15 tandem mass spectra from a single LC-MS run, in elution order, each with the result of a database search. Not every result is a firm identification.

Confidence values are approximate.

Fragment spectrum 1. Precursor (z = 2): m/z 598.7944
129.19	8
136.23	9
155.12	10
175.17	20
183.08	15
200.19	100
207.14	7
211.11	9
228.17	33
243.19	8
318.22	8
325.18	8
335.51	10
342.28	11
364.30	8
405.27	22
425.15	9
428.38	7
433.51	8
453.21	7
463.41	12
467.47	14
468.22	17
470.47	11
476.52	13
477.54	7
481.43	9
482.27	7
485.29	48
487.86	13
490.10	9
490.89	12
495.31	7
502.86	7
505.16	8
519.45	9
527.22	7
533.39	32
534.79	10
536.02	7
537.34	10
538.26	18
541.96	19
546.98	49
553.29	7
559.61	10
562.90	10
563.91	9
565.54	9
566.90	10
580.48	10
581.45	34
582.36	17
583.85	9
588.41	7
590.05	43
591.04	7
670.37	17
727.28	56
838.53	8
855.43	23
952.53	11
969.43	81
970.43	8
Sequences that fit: {"NINQGHQSE[Methyl]R": 0.90}
Backbone bonds with an ion: 9 of 9
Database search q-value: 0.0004
Residues the ladder does not order: none
Assignments:
| m/z | ion |
|---|---|
| 175.17 | y1 |
| 318.22 | y2 |
| 405.27 | y3 |
| 533.39 | y4 |
| 670.37 | y5 |
| 727.28 | y6 |
| 364.30 | y6²⁺ |
| 855.43 | y7 |
| 428.38 | y7²⁺ |
| 969.43 | y8 |
| 485.29 | y8²⁺ |
| 541.96 | y9²⁺ |
| 228.17 | b2 |
| 342.28 | b3 |
| 527.22 | b5 |
| 211.11 | b2-NH3 |
| 325.18 | b3-NH3 |
| 453.21 | b4-NH3 |
| 200.19 | a2 |
| 590.05 | prec-H2O²⁺ |
| 970.43 | y8 iso1 |

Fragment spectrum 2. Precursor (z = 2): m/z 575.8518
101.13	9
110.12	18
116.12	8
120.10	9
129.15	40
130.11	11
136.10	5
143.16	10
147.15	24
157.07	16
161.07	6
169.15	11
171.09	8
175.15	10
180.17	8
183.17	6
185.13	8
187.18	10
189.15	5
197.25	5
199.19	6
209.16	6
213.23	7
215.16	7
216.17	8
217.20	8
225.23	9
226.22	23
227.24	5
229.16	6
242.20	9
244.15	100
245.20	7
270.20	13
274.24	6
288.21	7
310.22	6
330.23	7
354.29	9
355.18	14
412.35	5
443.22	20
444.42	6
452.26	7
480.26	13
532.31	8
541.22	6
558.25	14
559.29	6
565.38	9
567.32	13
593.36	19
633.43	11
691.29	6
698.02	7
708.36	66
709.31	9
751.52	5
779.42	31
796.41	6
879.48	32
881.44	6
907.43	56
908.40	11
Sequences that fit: {"RIPILN[Deamidated]AQPK": 0.99}
Backbone bonds with an ion: 7 of 9
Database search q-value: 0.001
Residues the ladder does not order: R1-I2, P3-I4
Assignments:
| m/z | ion |
|---|---|
| 147.15 | y1 |
| 244.15 | y2 |
| 443.22 | y4 |
| 558.25 | y5 |
| 881.44 | y8 |
| 270.20 | b2 |
| 480.26 | b4 |
| 593.36 | b5 |
| 708.36 | b6 |
| 779.42 | b7 |
| 907.43 | b8 |
| 355.18 | y3-NH3 |
| 541.22 | y5-NH3 |
| 691.29 | b6-NH3 |
| 129.15 | a1 |
| 242.20 | a2 |
| 452.26 | a4 |
| 565.38 | a5 |
| 751.52 | a7 |
| 879.48 | a8 |
| 559.29 | y5 iso1 |
| 709.31 | b6 iso1 |
| 908.40 | b8 iso1 |

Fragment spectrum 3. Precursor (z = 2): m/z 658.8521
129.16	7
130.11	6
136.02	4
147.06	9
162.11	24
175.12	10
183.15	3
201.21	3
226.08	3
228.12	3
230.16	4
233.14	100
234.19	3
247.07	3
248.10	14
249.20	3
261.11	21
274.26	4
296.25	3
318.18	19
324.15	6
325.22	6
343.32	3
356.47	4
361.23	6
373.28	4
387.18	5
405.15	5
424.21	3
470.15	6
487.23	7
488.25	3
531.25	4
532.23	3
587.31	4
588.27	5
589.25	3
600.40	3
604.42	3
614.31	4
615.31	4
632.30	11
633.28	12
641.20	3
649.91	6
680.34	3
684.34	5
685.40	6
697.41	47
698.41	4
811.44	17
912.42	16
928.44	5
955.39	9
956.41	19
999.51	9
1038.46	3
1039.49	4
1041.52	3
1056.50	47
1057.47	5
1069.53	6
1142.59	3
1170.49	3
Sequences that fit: {"[Delta:H(2)C(2)]-AYGSTNPINVVR": 0.80, "something unlisted": 0.20}
Assignments:
| m/z | ion |
|---|---|
| 175.12 | y1 |
| 274.26 | y2 |
| 373.28 | y3 |
| 487.23 | y4 |
| 600.40 | y5 |
| 697.41 | y6 |
| 811.44 | y7 |
| 912.42 | y8 |
| 999.51 | y9 |
| 1056.50 | y10 |
| 261.11 | b2 |
| 318.18 | b3 |
| 405.15 | b4 |
| 1142.59 | b11 |
| 470.15 | y4-NH3 |
| 680.34 | y6-NH3 |
| 1038.46 | y10-H2O |
| 1039.49 | y10-NH3 |
| 387.18 | b4-H2O |
| 233.14 | a2 |
| 649.91 | prec-H2O²⁺ |
| 136.02 | immonium Y |
| 698.41 | y6 iso1 |
| 1057.47 | y10 iso1 |

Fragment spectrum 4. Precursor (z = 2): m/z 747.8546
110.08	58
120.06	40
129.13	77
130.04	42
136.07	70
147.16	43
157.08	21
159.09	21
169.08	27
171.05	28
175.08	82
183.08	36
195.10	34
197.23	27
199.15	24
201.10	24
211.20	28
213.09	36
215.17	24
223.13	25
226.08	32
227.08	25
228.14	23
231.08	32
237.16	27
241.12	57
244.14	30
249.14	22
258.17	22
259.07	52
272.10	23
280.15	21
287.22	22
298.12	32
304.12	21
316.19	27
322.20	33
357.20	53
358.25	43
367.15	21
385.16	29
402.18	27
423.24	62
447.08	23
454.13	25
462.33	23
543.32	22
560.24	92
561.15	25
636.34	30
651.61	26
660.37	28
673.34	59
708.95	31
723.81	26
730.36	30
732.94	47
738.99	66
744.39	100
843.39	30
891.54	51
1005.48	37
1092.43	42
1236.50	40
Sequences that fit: {"[Acetyl]-DTGSSNFALHTFR": 0.80, "something unlisted": 0.20}
Assignments:
| m/z | ion |
|---|---|
| 175.08 | y1 |
| 322.20 | y2 |
| 423.24 | y3 |
| 560.24 | y4 |
| 673.34 | y5 |
| 744.39 | y6 |
| 891.54 | y7 |
| 1005.48 | y8 |
| 1092.43 | y9 |
| 1236.50 | y11 |
| 259.07 | b2 |
| 316.19 | b3 |
| 157.08 | y1-H2O |
| 304.12 | y2-H2O |
| 543.32 | y4-NH3 |
| 241.12 | b2-H2O |
| 298.12 | b3-H2O |
| 385.16 | b4-H2O |
| 231.08 | a2 |
| 738.99 | prec-H2O²⁺ |
| 110.08 | immonium H |
| 120.06 | immonium F |
| 561.15 | y4 iso1 |

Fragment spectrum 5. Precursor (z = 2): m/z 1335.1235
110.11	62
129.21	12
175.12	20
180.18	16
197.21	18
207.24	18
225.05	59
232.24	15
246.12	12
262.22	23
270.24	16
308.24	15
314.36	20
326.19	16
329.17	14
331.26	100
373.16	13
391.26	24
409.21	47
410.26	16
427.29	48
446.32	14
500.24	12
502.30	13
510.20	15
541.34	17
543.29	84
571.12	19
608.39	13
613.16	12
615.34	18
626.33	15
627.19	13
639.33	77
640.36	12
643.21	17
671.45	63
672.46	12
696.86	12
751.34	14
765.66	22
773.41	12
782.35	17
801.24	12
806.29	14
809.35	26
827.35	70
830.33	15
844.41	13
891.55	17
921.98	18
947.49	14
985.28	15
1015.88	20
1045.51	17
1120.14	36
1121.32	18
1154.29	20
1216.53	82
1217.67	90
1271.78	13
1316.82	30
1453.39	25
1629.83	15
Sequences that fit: {"HSTTPDGMPDDQAVPTAFEKPDVGR at M+1": 0.99}
Backbone bonds with an ion: 14 of 24
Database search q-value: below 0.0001
Residues the ladder does not order: H1-S2, P5-D6, G7-M8, P9-D10, D11-V14, P15-A17, F18-E19
Assignments:
| m/z | ion |
|---|---|
| 175.12 | y1 |
| 232.24 | y2 |
| 331.26 | y3 |
| 446.32 | y4 |
| 543.29 | y5 |
| 671.45 | y6 |
| 947.49 | y8 |
| 1216.53 | y11 |
| 1629.83 | y15 |
| 225.05 | b2 |
| 326.19 | b3 |
| 427.29 | b4 |
| 639.33 | b6 |
| 827.35 | b8 |
| 782.35 | y7-H2O |
| 207.24 | b2-H2O |
| 308.24 | b3-H2O |
| 409.21 | b4-H2O |
| 809.35 | b8-H2O |
| 197.21 | a2 |
| 410.26 | b4-H2O iso1 |
| 640.36 | b6 iso1 |
| 672.46 | y6 iso1 |

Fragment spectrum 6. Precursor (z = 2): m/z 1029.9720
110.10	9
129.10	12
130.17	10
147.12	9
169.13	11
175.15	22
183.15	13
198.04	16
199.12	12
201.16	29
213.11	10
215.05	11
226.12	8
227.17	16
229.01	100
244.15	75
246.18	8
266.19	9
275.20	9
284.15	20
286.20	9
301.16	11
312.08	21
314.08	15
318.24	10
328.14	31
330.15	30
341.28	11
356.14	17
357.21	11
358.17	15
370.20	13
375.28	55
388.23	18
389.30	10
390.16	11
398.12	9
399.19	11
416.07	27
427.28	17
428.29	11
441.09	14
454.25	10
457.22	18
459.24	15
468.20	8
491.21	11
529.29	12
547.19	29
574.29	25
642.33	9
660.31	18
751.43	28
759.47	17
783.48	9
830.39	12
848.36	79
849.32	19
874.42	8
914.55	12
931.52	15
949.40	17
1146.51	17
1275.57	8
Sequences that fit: {"N[Deamidated]QGDLPAYSYTPPYTDGAK": 0.50, "NQ[Deamidated]GDLPAYSYTPPYTDGAK": 0.45}
Assignments (best match):
| m/z | ion |
|---|---|
| 147.12 | y1 |
| 275.20 | y3 |
| 390.16 | y4 |
| 491.21 | y5 |
| 751.43 | y7 |
| 848.36 | y8 |
| 949.40 | y9 |
| 244.15 | b2 |
| 301.16 | b3 |
| 416.07 | b4 |
| 529.29 | b5 |
| 129.10 | y1-H2O |
| 830.39 | y8-H2O |
| 226.12 | b2-H2O |
| 398.12 | b4-H2O |
| 849.32 | y8 iso1 |

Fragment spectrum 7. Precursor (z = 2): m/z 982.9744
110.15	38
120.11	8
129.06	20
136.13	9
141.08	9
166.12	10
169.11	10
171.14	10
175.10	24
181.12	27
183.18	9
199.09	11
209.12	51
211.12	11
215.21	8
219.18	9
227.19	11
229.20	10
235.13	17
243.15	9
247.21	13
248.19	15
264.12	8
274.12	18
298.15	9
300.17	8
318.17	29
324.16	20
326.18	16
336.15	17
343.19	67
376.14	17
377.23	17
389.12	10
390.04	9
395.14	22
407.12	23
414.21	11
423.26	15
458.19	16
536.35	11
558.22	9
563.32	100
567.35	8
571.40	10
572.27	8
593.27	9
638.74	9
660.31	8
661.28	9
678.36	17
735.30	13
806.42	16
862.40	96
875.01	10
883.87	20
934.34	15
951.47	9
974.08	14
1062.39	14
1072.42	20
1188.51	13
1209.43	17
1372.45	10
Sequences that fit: {"TPHAWYFQQAGN[Deamidated]GIFAR": 0.98}
Backbone bonds with an ion: 11 of 16
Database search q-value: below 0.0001
Residues the ladder does not order: T1-P2, Y6-F7, G13-A16
Assignments:
| m/z | ion |
|---|---|
| 175.10 | y1 |
| 563.32 | y5 |
| 678.36 | y6 |
| 735.30 | y7 |
| 806.42 | y8 |
| 934.34 | y9 |
| 1062.39 | y10 |
| 883.87 | y15²⁺ |
| 199.09 | b2 |
| 336.15 | b3 |
| 407.12 | b4 |
| 593.27 | b5 |
| 376.14 | y3-NH3 |
| 660.31 | y6-H2O |
| 661.28 | y6-NH3 |
| 181.12 | b2-H2O |
| 318.17 | b3-H2O |
| 389.12 | b4-H2O |
| 171.14 | a2 |
| 974.08 | prec-H2O²⁺ |
| 110.15 | immonium H |
| 120.11 | immonium F |
| 136.13 | immonium Y |

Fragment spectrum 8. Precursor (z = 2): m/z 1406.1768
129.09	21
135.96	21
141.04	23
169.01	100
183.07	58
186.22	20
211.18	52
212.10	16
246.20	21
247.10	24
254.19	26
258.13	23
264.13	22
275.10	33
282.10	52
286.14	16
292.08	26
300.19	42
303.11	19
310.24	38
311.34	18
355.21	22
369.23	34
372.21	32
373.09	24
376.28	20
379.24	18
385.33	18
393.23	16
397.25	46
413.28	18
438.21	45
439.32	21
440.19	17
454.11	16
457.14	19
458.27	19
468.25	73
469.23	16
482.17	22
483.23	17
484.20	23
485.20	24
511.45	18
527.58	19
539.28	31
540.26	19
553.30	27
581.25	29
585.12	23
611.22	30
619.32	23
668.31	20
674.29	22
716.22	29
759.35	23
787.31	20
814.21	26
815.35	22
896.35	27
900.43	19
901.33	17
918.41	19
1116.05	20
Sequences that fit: {"GEIPAIPASLIHPSLC[Carbamidomethyl]C[Carbamidomethyl]YDMFYQK at M+1": 0.65, "something unlisted": 0.35}
Assignments:
| m/z | ion |
|---|---|
| 275.10 | y2 |
| 438.21 | y3 |
| 585.12 | y4 |
| 716.22 | y5 |
| 300.19 | b3 |
| 397.25 | b4 |
| 468.25 | b5 |
| 581.25 | b6 |
| 129.09 | y1-H2O |
| 258.13 | y2-NH3 |
| 814.21 | y6-NH3 |
| 169.01 | b2-H2O |
| 282.10 | b3-H2O |
| 379.24 | b4-H2O |
| 369.23 | a4 |
| 553.30 | a6 |
| 135.96 | immonium Y |
| 469.23 | b5 iso1 |

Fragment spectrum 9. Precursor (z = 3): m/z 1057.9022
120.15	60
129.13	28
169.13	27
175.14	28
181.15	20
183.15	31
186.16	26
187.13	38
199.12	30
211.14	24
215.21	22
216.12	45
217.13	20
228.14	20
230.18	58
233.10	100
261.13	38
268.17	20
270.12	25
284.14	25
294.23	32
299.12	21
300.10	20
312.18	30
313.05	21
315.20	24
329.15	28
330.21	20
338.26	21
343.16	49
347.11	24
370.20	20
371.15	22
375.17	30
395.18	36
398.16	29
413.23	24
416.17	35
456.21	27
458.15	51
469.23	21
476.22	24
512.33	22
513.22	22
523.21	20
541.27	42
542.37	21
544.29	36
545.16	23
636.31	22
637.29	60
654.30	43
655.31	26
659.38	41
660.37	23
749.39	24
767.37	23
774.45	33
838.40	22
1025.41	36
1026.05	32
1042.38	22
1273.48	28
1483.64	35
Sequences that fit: {"FINTMSQVPTITQLLPLPASEDDDLKRK at M+1": 0.90}
Backbone bonds with an ion: 9 of 27
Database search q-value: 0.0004
Residues the ladder does not order: F1-I2, M5-L15, P16-L17, P18-D22, K26-K28
Assignments:
| m/z | ion |
|---|---|
| 216.12 | y3²⁺ |
| 544.29 | y4 |
| 659.38 | y5 |
| 774.45 | y6 |
| 1273.48 | y11 |
| 637.29 | y11²⁺ |
| 1483.64 | y13 |
| 261.13 | b2 |
| 375.17 | b3 |
| 476.22 | b4 |
| 129.13 | y1-H2O |
| 413.23 | y3-H2O |
| 233.10 | a2 |
| 347.11 | a3 |
| 120.15 | immonium F |
| 660.37 | y5 iso1 |

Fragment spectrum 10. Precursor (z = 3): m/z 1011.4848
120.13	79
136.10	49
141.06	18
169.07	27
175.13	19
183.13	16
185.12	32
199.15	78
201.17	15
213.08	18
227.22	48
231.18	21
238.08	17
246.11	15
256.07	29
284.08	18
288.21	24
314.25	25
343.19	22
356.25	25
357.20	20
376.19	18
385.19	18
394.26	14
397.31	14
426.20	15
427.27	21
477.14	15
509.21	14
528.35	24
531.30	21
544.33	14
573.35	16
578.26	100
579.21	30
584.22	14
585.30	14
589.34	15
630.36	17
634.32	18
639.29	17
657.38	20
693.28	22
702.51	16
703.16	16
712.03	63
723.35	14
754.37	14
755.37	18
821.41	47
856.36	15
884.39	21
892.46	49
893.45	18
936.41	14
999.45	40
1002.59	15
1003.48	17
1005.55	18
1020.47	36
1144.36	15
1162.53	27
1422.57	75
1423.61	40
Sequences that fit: {"LIEATEGGLDYFTTVPASFQAQDGQW[Dioxidation]R": 0.85, "something unlisted": 0.15}
Backbone bonds with an ion: 15 of 26
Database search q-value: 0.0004
Residues the ladder does not order: G7-L9, F12-V15, P16-F19, G24-W26
Assignments:
| m/z | ion |
|---|---|
| 175.13 | y1 |
| 578.26 | y4 |
| 693.28 | y5 |
| 821.41 | y6 |
| 892.46 | y7 |
| 1020.47 | y8 |
| 1422.57 | y12 |
| 712.03 | y12²⁺ |
| 936.41 | y16²⁺ |
| 227.22 | b2 |
| 356.25 | b3 |
| 427.27 | b4 |
| 528.35 | b5 |
| 657.38 | b6 |
| 884.39 | b9 |
| 999.45 | b10 |
| 1162.53 | b11 |
| 376.19 | y2-NH3 |
| 1003.48 | y8-NH3 |
| 639.29 | b6-H2O |
| 199.15 | a2 |
| 1005.55 | prec-H2O³⁺ |
| 120.13 | immonium F |
| 136.10 | immonium Y |
| 579.21 | y4 iso1 |
| 893.45 | y7 iso1 |
| 1423.61 | y12 iso1 |

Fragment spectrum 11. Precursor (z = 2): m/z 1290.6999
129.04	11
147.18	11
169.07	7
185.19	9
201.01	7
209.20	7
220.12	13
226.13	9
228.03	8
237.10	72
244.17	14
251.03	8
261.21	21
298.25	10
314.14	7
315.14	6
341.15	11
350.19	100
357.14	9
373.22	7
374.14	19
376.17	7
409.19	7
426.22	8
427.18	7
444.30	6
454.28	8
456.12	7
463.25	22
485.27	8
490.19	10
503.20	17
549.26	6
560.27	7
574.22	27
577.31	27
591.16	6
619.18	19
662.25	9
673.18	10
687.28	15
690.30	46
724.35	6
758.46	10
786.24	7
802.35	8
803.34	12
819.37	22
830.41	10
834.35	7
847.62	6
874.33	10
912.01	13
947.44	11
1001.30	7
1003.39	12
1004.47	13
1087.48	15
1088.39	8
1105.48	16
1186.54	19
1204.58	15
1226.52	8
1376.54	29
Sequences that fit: {"VHIINLEK[Carbamidomethyl]TVPMFNEALAELNK": 0.75, "something unlisted": 0.25}
Assignments:
| m/z | ion |
|---|---|
| 147.18 | y1 |
| 261.21 | y2 |
| 374.14 | y3 |
| 503.20 | y4 |
| 574.22 | y5 |
| 687.28 | y6 |
| 758.46 | y7 |
| 1001.30 | y9 |
| 1376.54 | y12 |
| 237.10 | b2 |
| 350.19 | b3 |
| 463.25 | b4 |
| 577.31 | b5 |
| 690.30 | b6 |
| 819.37 | b7 |
| 1004.47 | b8 |
| 1105.48 | b9 |
| 1204.58 | b10 |
| 912.01 | b15²⁺ |
| 947.44 | b16²⁺ |
| 129.04 | y1-H2O |
| 357.14 | y3-NH3 |
| 485.27 | y4-H2O |
| 560.27 | b5-NH3 |
| 673.18 | b6-NH3 |
| 802.35 | b7-NH3 |
| 1087.48 | b9-H2O |
| 1186.54 | b10-H2O |
| 549.26 | a5 |
| 662.25 | a6 |

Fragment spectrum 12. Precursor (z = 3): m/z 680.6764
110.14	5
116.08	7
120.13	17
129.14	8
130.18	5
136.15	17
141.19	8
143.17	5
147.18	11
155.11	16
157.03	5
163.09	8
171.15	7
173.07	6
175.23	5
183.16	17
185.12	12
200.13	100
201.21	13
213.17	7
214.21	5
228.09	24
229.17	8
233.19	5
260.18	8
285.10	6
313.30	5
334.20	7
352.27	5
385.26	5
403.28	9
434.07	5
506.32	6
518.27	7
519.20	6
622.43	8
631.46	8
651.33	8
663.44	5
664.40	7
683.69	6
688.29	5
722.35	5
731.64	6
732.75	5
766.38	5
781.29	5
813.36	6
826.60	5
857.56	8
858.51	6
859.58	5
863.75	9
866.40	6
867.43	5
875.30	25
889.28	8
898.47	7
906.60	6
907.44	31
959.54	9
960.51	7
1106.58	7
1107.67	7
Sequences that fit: {"NISTYAM[Oxidation]HFTNLLDE[Methyl]LK": 0.90}
Backbone bonds with an ion: 10 of 16
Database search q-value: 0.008
Residues the ladder does not order: N1-I2, T4-M7, T10-L12
Assignments:
| m/z | ion |
|---|---|
| 147.18 | y1 |
| 260.18 | y2 |
| 403.28 | y3 |
| 518.27 | y4 |
| 631.46 | y5 |
| 959.54 | y8 |
| 1106.58 | y9 |
| 622.43 | y10²⁺ |
| 863.75 | y14²⁺ |
| 907.44 | y15²⁺ |
| 228.09 | b2 |
| 129.14 | y1-H2O |
| 385.26 | y3-H2O |
| 200.13 | a2 |
| 110.14 | immonium H |
| 120.13 | immonium F |
| 136.15 | immonium Y |
| 960.51 | y8 iso1 |

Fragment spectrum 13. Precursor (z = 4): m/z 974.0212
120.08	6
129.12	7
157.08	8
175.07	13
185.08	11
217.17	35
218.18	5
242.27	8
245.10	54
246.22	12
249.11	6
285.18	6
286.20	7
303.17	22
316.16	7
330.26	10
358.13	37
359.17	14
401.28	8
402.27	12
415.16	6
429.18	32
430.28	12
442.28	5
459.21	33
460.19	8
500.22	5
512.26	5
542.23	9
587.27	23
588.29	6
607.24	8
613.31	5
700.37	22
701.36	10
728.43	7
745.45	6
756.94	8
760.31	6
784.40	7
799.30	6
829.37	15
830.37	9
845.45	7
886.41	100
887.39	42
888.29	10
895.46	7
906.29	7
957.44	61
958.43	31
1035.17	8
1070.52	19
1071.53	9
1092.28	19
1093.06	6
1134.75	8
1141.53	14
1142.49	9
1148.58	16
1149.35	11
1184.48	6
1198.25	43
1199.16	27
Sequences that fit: {"FTNEN[Deamidated]GNKPPVSLIVGREDNLVPFIAIAGEIQGVGAR": 0.75, "FTN[Deamidated]ENGNKPPVSLIVGREDNLVPFIAIAGEIQGVGAR": 0.10, "FTNENGN[Deamidated]KPPVSLIVGREDNLVPFIAIAGEIQGVGAR": 0.10}
Assignments (best match):
| m/z | ion |
|---|---|
| 175.07 | y1 |
| 303.17 | y3 |
| 402.27 | y4 |
| 459.21 | y5 |
| 587.27 | y6 |
| 700.37 | y7 |
| 829.37 | y8 |
| 415.16 | y8²⁺ |
| 886.41 | y9 |
| 957.44 | y10 |
| 1070.52 | y11 |
| 1134.75 | y33³⁺ |
| 249.11 | b2 |
| 607.24 | b5 |
| 906.29 | b8 |
| 756.94 | b14²⁺ |
| 1092.28 | b20²⁺ |
| 1148.58 | b21²⁺ |
| 1198.25 | b22²⁺ |
| 157.08 | y1-H2O |
| 286.20 | y3-NH3 |
| 442.28 | y5-NH3 |
| 1141.53 | y12 or y22²⁺ |
| 460.19 | y5 iso1 |
| 588.29 | y6 iso1 |
| 701.36 | y7 iso1 |
| 830.37 | y8 iso1 |
| 887.39 | y9 iso1 |
| 958.43 | y10 iso1 |
| 1071.53 | y11 iso1 |

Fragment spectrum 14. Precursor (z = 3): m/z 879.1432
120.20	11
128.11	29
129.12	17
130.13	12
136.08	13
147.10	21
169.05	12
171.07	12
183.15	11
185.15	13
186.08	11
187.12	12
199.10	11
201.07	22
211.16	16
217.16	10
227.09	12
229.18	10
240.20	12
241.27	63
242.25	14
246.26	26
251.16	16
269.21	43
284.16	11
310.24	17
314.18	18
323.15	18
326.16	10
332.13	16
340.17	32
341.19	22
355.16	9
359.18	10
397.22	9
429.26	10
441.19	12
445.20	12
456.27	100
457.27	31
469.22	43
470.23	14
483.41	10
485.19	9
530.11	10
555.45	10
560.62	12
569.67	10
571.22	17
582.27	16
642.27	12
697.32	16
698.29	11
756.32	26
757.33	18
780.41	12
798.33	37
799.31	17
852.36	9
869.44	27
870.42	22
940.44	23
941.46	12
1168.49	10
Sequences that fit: {"[Acetyl]-LIAELDTPAATLSEDLALNADPLVK": 0.90}
Backbone bonds with an ion: 15 of 24
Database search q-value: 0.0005
Residues the ladder does not order: L1-I2, P8-E14, D15-A17
Assignments:
| m/z | ion |
|---|---|
| 147.10 | y1 |
| 246.26 | y2 |
| 359.18 | y3 |
| 456.27 | y4 |
| 571.22 | y5 |
| 642.27 | y6 |
| 756.32 | y7 |
| 869.44 | y8 |
| 1168.49 | y11 |
| 269.21 | b2 |
| 340.17 | b3 |
| 469.22 | b4 |
| 582.27 | b5 |
| 697.32 | b6 |
| 798.33 | b7 |
| 251.16 | b2-H2O |
| 780.41 | b7-H2O |
| 128.11 | a1 |
| 241.27 | a2 |
| 441.19 | a4 |
| 940.44 | y9 or b18²⁺ |
| 457.27 | y4 iso1 |
| 470.23 | b4 iso1 |
| 799.31 | b7 iso1 |

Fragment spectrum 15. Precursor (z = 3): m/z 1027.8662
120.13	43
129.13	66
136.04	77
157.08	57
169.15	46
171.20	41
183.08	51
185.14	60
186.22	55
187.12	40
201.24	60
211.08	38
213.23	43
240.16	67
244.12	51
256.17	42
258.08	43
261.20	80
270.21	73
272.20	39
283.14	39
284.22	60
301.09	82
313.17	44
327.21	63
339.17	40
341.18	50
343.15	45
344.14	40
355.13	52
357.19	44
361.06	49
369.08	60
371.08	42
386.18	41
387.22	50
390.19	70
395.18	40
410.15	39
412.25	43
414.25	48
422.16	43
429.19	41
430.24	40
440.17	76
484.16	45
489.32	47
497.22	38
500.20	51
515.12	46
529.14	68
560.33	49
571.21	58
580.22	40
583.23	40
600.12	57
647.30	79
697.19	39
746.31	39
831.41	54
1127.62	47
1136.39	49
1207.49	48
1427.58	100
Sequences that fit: {"GVLSTIGSIYGEQDAVVK[Carbamidomethyl]AATSMVSAVEGGK": 0.65, "something unlisted": 0.35}
Assignments:
| m/z | ion |
|---|---|
| 261.20 | y3 |
| 390.19 | y4 |
| 489.32 | y5 |
| 560.33 | y6 |
| 647.30 | y7 |
| 1207.49 | y13 |
| 831.41 | y17²⁺ |
| 1127.62 | y22²⁺ |
| 157.08 | b2 |
| 270.21 | b3 |
| 357.19 | b4 |
| 339.17 | b4-H2O |
| 129.13 | a2 or y1-H2O |
| 136.04 | immonium Y |

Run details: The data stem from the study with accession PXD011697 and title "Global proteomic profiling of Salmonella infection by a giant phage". The sample originates from Salmonella phage SPN3US. Protease: trypsin. Data acquired on Orbitrap Fusion Lumos. MS2 resolution: low (0.5 m/z tolerance).